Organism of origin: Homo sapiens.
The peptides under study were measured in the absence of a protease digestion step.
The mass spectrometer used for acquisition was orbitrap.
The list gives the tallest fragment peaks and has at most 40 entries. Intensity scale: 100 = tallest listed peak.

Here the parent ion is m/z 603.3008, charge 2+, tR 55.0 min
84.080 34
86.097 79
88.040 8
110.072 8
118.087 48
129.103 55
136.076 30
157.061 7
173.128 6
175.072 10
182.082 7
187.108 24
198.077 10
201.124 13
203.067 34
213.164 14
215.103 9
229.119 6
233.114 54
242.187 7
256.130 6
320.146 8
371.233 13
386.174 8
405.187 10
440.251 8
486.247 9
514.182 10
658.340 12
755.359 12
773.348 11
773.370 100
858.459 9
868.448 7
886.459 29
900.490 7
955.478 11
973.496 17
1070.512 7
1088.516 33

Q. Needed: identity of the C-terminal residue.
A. V, valine.

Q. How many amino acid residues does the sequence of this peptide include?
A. The peptide has 11 residues.

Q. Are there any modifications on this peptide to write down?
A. Nope.

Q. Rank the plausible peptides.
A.
1. KLEGTEDLSDV [very strong, 99%]

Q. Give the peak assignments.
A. y1 +V (118.087); y2 +D (233.114); y3 +S (320.146); b2 +KL (242.187); b3 +E (371.233); b6 +GTE (658.340); b7 +D (773.370); b8 +L (886.459); b9 +S (973.496); b10 +D (1088.516); y2-H2O (215.103); b7-H2O (755.359); b8-H2O (868.448); b9-H2O (955.478); b10-H2O (1070.512); a8 (858.459); int LS-CO (173.128); int SD-CO (175.072); int LS (201.124); int SD (203.067); int DL (229.119); imm. K-NH3 (84.080); imm. L/I (86.097); imm. D (88.040)

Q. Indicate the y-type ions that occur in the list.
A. y1, y2 and y3.

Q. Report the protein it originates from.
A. Condensin complex subunit 2 (NCAPH, Q15003), residues 725 to 735.

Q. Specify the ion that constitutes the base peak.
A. m/z 773.370, ion b7, the first 7 residues (KLEGTED), charge 1+.

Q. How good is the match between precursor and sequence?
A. The calculated m/z is 603.2984, so the error is +3.9 ppm.